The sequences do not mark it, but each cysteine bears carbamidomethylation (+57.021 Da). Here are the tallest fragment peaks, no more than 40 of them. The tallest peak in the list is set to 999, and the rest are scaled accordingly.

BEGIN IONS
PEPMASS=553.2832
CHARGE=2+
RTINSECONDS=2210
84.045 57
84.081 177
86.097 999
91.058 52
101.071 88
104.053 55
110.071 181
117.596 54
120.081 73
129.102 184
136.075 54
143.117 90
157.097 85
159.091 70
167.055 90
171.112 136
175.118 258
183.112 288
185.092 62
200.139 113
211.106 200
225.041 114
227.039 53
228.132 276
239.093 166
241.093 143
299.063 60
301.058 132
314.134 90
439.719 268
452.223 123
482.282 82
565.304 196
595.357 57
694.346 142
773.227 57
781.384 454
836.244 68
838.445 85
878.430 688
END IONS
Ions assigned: 175.118 (y1), 452.223 (y3), 565.304 (y4), 694.346 (y5), 781.384 (y6), 878.430 (y7), 439.719 (y7²⁺), 228.132 (b2), 211.106 (b2-NH3), 200.139 (a2), 157.097 (internal PS-CO), 185.092 (internal PS), 314.134 (internal PSE), 84.045 (immonium E-H2O), 86.097 (immonium L/I), 136.075 (immonium Y)
Candidate sequences:
1. LNPSEINYR [very high, 99%]
Modifications: none; Molecular formula: C48H76N14O16; Monoisotopic mass: 1104.5564 Da; Mass error: -4.1 ppm; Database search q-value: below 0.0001; Residues the ladder does not order: L1-N2, N7-Y8

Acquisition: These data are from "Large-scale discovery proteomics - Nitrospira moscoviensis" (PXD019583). Sample origin: Nitrospira moscoviensis. Experimental condition: run type: fraction series; strain: M-1; genome: NZ_CP011801.1; material: cells; medium: NOB mineral salts medium with nitrite; setting: membrane bioreactor, steady state; extract: soluble protein fraction, high pH reversed-phase fractionated; fraction: high pH fraction 8. The peptides result from digestion with trypsin. MS instrument: Q Exactive.